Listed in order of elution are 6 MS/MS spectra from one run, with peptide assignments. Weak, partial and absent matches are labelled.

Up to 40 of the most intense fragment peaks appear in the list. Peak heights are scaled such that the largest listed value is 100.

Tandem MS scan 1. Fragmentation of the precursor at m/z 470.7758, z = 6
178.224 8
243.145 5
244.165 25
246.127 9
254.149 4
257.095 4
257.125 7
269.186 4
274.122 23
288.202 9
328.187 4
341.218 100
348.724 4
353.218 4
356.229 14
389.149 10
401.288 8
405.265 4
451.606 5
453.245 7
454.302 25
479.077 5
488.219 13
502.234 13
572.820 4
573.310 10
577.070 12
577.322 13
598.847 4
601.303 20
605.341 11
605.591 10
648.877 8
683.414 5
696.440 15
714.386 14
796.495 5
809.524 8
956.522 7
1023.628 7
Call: not identified

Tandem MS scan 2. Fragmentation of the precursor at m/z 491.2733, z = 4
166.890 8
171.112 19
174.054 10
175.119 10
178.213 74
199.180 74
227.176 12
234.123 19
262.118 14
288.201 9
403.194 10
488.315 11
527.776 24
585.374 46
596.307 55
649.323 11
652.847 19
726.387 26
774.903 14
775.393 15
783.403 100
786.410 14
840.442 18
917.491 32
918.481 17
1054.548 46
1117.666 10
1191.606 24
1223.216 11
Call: GLLINFIHHNW(+31.99)PSLLR [90%]
Matched peaks: 171.11 (b2) | 175.12 (y1) | 199.18 (int. LL-CO) | 227.18 (int. LL) | 234.12 (int. NF-CO) | 262.12 (int. NF) | 288.20 (y2) | 488.32 (y4) | 527.78 (y8²⁺) | 585.37 (y5) | 596.31 (y9²⁺) | 652.85 (y10²⁺) | 726.39 (y11²⁺) | 774.90 (y12-NH3²⁺) | 783.40 (y12²⁺) | 786.41 (y6-NH3) | 917.49 (y7) | 1054.55 (y8) | 1191.61 (y9)

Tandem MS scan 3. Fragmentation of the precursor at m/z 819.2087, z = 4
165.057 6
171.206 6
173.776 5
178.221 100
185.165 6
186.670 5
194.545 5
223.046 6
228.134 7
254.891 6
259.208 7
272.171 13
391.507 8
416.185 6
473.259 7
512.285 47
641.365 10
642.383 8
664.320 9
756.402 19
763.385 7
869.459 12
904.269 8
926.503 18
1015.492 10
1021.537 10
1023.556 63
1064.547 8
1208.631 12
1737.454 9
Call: GLVQALQTK(+114.04)VTQQGLK(+114.04)MVVPGLDGAQIPR [30%]
Matched peaks: 272.17 (y2) | 512.29 (y10²⁺) | 641.37 (y6) | 756.40 (y7) | 926.50 (y9) | 1023.56 (y10)

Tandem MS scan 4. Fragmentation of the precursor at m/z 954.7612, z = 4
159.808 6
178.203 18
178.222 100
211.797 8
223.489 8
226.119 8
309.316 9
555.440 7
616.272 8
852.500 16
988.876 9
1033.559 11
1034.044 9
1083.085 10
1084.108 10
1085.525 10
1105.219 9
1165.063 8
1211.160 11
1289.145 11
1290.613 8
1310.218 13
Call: EALAQC(+57.02)VLAEIPQQVVGYFNTYK(+114.04)LLPPKNPATK isolated at M+1 [60%]
Matched peaks: 852.50 (y8) | 1033.56 (y17²⁺) | 1083.09 (y18²⁺) | 1085.53 (b10)

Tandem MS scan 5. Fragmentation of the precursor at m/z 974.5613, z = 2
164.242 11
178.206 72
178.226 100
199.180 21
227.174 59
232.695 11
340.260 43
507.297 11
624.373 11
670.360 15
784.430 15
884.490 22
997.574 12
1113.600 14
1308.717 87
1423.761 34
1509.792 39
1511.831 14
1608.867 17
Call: LLIVSNPVDILTYVAW(+3.99)K [90%]
Matched peaks: 199.18 (a2) | 227.17 (b2) | 340.26 (b3) | 507.30 (y4) | 670.36 (y5) | 884.49 (y7) | 997.57 (y8) | 1308.72 (y11) | 1509.79 (y13) | 1608.87 (y14)

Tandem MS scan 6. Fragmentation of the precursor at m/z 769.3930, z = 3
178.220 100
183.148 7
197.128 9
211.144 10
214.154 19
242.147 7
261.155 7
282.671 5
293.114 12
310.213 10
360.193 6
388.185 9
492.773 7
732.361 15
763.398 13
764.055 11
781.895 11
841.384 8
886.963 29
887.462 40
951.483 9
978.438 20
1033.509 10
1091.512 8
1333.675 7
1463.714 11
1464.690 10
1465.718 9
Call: QLYEPLVMQLIHW(+31.99)FTNNK [85%]
Matched peaks: 214.15 (a2) | 242.15 (b2) | 261.16 (y2) | 310.21 (int. PLV) | 388.19 (b3-NH3) | 732.36 (y11²⁺) | 763.40 (precursor-H2O³⁺) | 781.90 (y12²⁺) | 841.38 (y6) | 886.96 (y14²⁺) | 887.46 (y14²⁺ 13C) | 951.48 (y15²⁺) | 978.44 (y7) | 1091.51 (y8) | 1463.71 (y11)

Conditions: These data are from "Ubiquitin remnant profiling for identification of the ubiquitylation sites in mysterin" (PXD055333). The sample was obtained from Homo sapiens. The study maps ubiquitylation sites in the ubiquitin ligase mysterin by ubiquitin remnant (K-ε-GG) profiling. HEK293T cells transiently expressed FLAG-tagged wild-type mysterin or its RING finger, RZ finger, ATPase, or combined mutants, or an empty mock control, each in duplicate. Sample conditions: strain: HEK293T; material: cells; genotype: mysterin RING finger and RZ finger mutant (H4014N/H4509A) overexpression; extract: K-ε-GG ubiquitin remnant peptide enrichment. Cleaved with trypsin. Which instrument and fragmentation? Orbitrap Fusion Lumos and HCD.